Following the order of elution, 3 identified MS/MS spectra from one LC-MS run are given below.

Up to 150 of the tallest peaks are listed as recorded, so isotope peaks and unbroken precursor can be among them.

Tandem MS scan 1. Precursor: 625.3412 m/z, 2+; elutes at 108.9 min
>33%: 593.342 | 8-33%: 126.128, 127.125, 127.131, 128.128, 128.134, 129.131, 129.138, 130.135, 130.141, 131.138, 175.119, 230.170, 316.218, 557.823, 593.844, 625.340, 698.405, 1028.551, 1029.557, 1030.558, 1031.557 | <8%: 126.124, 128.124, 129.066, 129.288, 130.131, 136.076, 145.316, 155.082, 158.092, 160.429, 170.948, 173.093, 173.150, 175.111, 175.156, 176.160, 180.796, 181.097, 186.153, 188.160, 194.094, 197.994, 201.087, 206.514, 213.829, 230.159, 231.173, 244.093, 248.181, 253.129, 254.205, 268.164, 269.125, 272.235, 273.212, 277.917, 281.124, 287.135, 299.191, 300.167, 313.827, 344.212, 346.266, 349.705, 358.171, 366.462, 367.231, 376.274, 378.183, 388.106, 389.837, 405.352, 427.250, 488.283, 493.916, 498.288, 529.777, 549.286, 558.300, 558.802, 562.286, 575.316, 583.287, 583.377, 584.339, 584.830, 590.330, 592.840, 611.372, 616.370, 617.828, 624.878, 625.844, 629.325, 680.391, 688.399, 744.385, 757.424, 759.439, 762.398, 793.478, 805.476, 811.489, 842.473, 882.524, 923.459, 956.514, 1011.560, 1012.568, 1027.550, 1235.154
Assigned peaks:
mz,ion
593.342,p-CH4SO²⁺
230.170,intact tag
593.844,p-CH4SO²⁺ M+1
175.119,y1
127.131,reporter ion
128.134,reporter ion
316.218,a1
129.131,reporter ion
128.128,reporter ion
127.125,reporter ion
129.138,reporter ion
126.128,reporter ion
130.135,reporter ion
130.141,reporter ion
131.138,reporter ion
698.405,b5-CH4SO
625.340,p²⁺
759.439,y7
427.250,b2-CH4SO
842.473,y8-CH4SO
498.288,b3-CH4SO
882.524,b7-CH4SO
344.212,b1
158.092,y1-NH3
611.372,b4-CH4SO
688.399,y6
575.316,y5
762.398,b5
625.844,p²⁺ M+1
358.171,y3-NH3
811.489,b6-CH4SO
488.283,y4
744.385,b5-H2O
231.173,intact tag M+1
287.135,y2-NH3
562.286,b3
128.124,reporter ion
130.131,reporter ion
126.124,reporter ion
Call: [TMT6plex]-NM[Oxidation]ALSIAER
Reliability: firm
Calculated mass: 1248.6699 Da
Explained intensity: 68%
Residues the ladder does not order: I6-E8

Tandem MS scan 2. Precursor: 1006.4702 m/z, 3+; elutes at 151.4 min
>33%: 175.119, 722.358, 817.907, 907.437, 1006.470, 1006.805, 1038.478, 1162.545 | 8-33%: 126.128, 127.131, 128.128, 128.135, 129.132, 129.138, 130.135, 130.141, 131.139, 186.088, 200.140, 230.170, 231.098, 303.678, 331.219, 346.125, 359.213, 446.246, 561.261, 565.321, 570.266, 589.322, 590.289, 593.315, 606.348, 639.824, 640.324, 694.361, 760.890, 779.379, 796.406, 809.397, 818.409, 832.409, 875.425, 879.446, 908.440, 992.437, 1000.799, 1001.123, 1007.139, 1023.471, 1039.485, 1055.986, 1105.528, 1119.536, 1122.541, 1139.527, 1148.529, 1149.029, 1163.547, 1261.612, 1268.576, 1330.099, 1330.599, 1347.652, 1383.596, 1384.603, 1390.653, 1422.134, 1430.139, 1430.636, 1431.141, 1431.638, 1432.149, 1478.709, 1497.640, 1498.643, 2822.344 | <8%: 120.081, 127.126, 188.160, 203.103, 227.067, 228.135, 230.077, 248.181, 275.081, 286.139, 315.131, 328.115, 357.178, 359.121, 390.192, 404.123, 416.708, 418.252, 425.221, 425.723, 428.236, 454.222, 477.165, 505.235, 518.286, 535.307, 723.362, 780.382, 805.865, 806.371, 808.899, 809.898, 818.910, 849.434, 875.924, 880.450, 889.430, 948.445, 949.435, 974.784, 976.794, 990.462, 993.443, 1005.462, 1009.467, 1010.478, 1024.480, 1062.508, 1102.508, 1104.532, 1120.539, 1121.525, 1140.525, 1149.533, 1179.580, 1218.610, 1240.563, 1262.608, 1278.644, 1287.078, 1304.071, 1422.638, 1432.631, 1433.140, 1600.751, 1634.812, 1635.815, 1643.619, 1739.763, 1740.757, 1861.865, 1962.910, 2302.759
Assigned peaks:
mz,ion
1006.470,p³⁺
1006.805,p³⁺ M+1
907.437,b6
817.907,y14²⁺
722.358,b4
1038.478,b7
1162.545,y10-NH3
175.119,y1
359.213,b1
639.824,y11²⁺
1383.596,b10
446.246,b2
1007.139,p³⁺ M+2
992.437,y8-NH3
127.131,reporter ion
593.315,b3
1390.653,y12-NH3
1261.612,y11-NH3
908.440,b6 M+1
779.379,b5
230.170,intact tag
131.139,reporter ion
1497.640,b11
818.409,y14²⁺ M+1
126.128,reporter ion
879.446,a6
129.138,reporter ion
1148.529,y20²⁺
303.678,y5²⁺
1384.603,b10 M+1
1330.599,y23²⁺ M+1
589.322,y5-NH3
875.425,y15²⁺
130.141,reporter ion
1163.547,y10-NH3 M+1
809.397,y14-NH3²⁺
331.219,y2
128.135,reporter ion
130.135,reporter ion
129.132,reporter ion
1268.576,b9
1139.527,b8
590.289,y10²⁺
565.321,a3
1498.643,b11 M+1
1149.029,y20²⁺ M+1
1330.099,y23²⁺
694.361,a4
1122.541,y9
128.128,reporter ion
606.348,y5
200.140,int NI-CO
832.409,y7-NH3
1105.528,y9-NH3
640.324,y11²⁺ M+1
1055.986,y18²⁺
186.088,int GQ
231.098,int TE
1000.799,p-NH3³⁺
1422.134,b23²⁺
1039.485,b7 M+1
760.890,y13²⁺
346.125,int TED
228.135,int NI
275.081,int C[Carbamidomethyl]N
880.450,a6 M+1
809.898,y14-NH3²⁺ M+1
127.126,reporter ion
425.221,y7²⁺
1635.815,y14 M+1
993.443,y8-NH3 M+1
518.286,y4-NH3
1010.478,a7
404.123,int C[Carbamidomethyl]NE
1104.532,y9-H2O
1140.525,b8 M+1
477.165,int MTED
1179.580,y10
315.131,int EGQ
1739.763,b13
780.382,b5 M+1
1009.467,y8
818.910,y14²⁺ M+2
418.252,a2
1422.638,b23²⁺ M+1
230.077,int DN
875.924,y15²⁺ M+1
505.235,y8²⁺
990.462,y17²⁺
1149.533,y20²⁺ M+2
808.899,y14-H2O²⁺
1634.812,y14
723.362,b4 M+1
889.430,b6-H2O
203.103,int TE-CO
1262.608,y11-NH3 M+1
1121.525,b8-H2O
1962.910,y17-NH3
428.236,b2-H2O
1740.757,b13 M+1
1861.865,y16-NH3
1278.644,y11
416.708,y7-NH3²⁺
849.434,y7
357.178,int NIE
535.307,y4
120.081,Imm-F
425.723,y7²⁺ M+1
328.115,int TED-H2O
359.121,int EDN
286.139,int EVG
Call: [TMT6plex]-ESFEGQMTEDNIEVGIC[Carbamidomethyl]NEAGFRR
Reliability: firm
Calculated mass: 3016.3858 Da
Explained intensity: 85%
Residues the ladder does not order: I12-E13, N18-E19, G21-F22

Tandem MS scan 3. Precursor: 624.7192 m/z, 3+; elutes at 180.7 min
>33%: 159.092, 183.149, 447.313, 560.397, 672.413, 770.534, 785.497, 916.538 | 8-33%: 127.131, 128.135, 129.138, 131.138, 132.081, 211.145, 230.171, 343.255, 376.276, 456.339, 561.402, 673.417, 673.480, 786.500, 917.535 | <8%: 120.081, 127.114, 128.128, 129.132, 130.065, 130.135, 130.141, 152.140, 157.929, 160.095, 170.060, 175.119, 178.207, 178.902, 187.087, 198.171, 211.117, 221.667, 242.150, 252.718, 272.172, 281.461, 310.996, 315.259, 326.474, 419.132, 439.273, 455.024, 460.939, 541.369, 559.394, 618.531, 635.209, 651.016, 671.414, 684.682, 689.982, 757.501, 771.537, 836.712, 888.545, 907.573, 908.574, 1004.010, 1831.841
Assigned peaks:
mz,ion
672.413,b4
159.092,Imm-W
447.313,y2
785.497,b5
560.397,y3
916.538,b6
183.149,int PI-CO
770.534,y5
376.276,y1
230.171,intact tag
673.417,b4 M+1
211.145,int PI
343.255,b1
673.480,y4
786.500,b5 M+1
917.535,b6 M+1
129.138,reporter ion
127.131,reporter ion
456.339,b2
561.402,y3 M+1
128.135,reporter ion
131.138,reporter ion
315.259,a1
129.132,reporter ion
757.501,a5
771.537,y5 M+1
128.128,reporter ion
888.545,a6
130.141,reporter ion
160.095,Imm-W M+1
130.135,reporter ion
Call: [TMT6plex]-ILTDIMWPIIAK[TMT6plex]
Reliability: firm
Calculated mass: 1871.1360 Da
Explained intensity: 88%
Residues the ladder does not order: T3-D4

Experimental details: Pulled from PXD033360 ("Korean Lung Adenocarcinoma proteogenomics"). The material is from Homo sapiens. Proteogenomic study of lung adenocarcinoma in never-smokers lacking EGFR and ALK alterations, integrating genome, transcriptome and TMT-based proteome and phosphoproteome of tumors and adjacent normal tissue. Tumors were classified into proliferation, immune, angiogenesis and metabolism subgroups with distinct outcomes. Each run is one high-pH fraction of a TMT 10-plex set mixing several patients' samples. Sample conditions: material: lung tissue; clinical group: never-smoker lung adenocarcinoma without EGFR or ALK alteration; extract: tryptic peptides, high-pH reversed-phase fraction, global proteome; fraction: 8. Cleavage enzyme: trypsin. MS2 spectra: HCD, acquired on Q Exactive.